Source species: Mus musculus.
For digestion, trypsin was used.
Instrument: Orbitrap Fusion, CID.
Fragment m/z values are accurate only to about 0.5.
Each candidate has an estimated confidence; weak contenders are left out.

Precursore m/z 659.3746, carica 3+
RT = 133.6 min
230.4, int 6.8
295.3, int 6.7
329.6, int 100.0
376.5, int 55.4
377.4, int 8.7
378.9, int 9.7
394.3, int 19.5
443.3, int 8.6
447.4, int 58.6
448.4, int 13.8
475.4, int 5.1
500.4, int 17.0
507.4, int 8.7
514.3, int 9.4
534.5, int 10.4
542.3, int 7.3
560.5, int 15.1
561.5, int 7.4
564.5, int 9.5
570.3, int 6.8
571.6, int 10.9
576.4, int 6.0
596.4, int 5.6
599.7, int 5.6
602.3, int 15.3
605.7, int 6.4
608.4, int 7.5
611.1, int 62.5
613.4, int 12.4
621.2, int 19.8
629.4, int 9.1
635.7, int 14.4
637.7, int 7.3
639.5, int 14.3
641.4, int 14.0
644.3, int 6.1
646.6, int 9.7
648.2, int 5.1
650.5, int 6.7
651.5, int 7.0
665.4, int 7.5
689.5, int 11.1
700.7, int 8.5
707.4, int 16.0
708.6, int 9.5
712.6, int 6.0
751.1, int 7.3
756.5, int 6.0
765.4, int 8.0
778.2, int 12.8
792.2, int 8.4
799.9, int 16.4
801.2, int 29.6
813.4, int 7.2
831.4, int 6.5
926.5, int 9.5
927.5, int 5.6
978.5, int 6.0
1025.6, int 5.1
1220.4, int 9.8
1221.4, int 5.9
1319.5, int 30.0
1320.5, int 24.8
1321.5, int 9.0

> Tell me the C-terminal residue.
Lysine [K].

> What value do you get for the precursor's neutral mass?
Evaluating 3 × (m/z − 1.00728) gives 1975.102 Da.

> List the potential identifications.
{"M(+15.99)FVLTVAAENQVPLAK(+229.16)": "99%"}

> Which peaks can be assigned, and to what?
376.5 (y_1), 447.4 (y_2), 560.5 (y_3), 329.6 (y_4(2+)), 756.5 (y_5), 378.9 (y_5(2+)), 564.5 (y_8(2+)), 635.7 (y_10(2+)), 295.3 (b_2), 394.3 (b_3), 507.4 (b_4), 608.4 (b_5), 707.4 (b_6), 778.2 (b_7), 978.5 (b_9), 611.1 (b_11(2+)), 1319.5 (b_12), 765.4 (b_14(2+)), 801.2 (b_15(2+)), 542.3 (y_3-H2O), 639.5 (y_4-H2O), 689.5 (b_6-H2O), 831.4 (b_8-H2O), 651.5 (b_12-H2O(2+)), 792.2 (y_13(2+) or b_15-H2O(2+)), 377.4 (y_1 M+1), 448.4 (y_2 M+1), 561.5 (y_3 M+1), 1320.5 (b_12 M+1)